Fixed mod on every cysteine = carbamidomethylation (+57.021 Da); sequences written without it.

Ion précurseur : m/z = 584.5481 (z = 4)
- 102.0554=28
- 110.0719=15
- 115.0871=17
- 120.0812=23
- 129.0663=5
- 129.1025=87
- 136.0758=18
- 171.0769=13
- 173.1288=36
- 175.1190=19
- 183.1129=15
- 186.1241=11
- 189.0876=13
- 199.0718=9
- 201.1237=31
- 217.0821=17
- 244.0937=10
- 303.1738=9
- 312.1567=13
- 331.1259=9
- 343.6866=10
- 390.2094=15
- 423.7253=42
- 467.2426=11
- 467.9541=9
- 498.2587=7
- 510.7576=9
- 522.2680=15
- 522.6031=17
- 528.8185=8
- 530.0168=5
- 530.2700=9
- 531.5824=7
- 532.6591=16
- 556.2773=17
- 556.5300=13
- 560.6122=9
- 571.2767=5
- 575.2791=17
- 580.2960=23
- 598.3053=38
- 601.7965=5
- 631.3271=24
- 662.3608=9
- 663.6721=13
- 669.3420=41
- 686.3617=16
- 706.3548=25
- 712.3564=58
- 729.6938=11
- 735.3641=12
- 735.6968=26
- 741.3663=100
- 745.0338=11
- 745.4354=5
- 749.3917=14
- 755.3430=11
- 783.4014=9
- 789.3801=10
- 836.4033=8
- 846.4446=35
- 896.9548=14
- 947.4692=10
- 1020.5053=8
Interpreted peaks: y20 3+ at 741.3663, y19 3+ at 712.3564, y8 2+ at 423.7253, y18 3+ at 669.3420, y16 3+ at 598.3053, a2 at 173.1288, y8 at 846.4446, b2 at 201.1237, imm. E at 102.0554, y17 3+ at 631.3271, parent-NH3 4+ at 580.2960, y1 at 175.1190, y20 4+ at 556.2773, internal SE at 217.0821, y14 3+ isotope at 522.6031, y11 2+ at 575.2791, y14 3+ at 522.2680, y3 at 390.2094, b2-H2O at 183.1129, y16 2+ at 896.9548, y7 at 749.3917, internal SE-CO at 189.0876, b3-H2O at 312.1567, y20 4+ isotope at 556.5300, y9 2+ at 467.2426, internal EN at 244.0937, y6 at 662.3608, y10 2+ at 510.7576, y15 3+ at 560.6122, internal SEN at 331.1259, internal SE-H2O at 199.0718, y10 at 1020.5053
Putative peptide: LSENVIDRMKESSPSGSKSQR (confidence 99%)
PTMs: none
Formula: C94H163N31O36S
Monoisotopic mass: 2334.1598 Da
Intensity explained: 62%
Source protein: MICOS complex subunit MIC19 (CHCHD3, Q9NX63)
Species: Homo sapiens

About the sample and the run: The sample under study is from Homo sapiens. Peptides were generated by digestion with trypsin. MS/MS fragmentation: HCD.